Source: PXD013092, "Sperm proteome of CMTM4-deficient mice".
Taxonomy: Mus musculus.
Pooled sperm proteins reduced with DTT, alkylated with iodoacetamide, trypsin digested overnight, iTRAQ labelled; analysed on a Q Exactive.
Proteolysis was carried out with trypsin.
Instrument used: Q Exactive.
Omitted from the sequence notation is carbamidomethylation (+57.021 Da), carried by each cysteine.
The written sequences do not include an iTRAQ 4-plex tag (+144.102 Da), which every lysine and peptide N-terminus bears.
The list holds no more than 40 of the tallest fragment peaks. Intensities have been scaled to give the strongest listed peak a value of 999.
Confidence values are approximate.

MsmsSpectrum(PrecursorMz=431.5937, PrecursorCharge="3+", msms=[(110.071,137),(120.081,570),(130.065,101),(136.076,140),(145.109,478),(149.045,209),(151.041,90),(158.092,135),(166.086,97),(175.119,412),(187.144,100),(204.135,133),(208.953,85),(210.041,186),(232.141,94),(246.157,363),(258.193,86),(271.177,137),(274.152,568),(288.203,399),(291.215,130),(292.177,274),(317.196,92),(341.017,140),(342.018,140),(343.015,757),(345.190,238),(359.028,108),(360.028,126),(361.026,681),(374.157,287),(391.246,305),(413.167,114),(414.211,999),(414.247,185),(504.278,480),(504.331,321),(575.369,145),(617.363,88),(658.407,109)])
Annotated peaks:
mz,ion
120.08,imm. F
504.28,y4
145.11,cleaved tag
175.12,y1
288.20,y2
504.33,b3
391.25,b2
292.18,b1
575.37,b4
271.18,y2-NH3
158.09,y1-NH3
658.41,b5-H2O
617.36,y5
Proposed peptide: FVLATISEIR
Chance of being right: 99%
Modified residues: only the fixed ones
Molecular formula: C57[13C]3H101N14[15N]O16
Precursor error: -2.2 ppm
Bond coverage: 8 of 9
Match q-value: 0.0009
Precursor neutral mass: 1291.759 Da
Residues the ladder does not order: S7-E8